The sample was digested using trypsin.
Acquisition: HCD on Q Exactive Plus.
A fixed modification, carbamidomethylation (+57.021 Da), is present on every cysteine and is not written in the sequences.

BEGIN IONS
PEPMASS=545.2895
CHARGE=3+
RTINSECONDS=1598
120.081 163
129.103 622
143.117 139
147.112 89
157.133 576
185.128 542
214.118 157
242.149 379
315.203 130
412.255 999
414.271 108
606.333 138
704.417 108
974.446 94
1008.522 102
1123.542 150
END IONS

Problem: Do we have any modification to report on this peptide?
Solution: Modifications to report: none.

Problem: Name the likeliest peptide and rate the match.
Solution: LAGVGLDSSEVGHPPAK
Confidence in the match: 99%
Competing matches: nothing close

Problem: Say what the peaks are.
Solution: y1-H2O = 129.103 | y1 = 147.112 | a2 = 157.133 | b2 = 185.128 | internal GVG = 214.118 | b3 = 242.149 | y3 = 315.203 | y4 = 412.255 | y6 = 606.333 | y10 = 1008.522 | y11 = 1123.542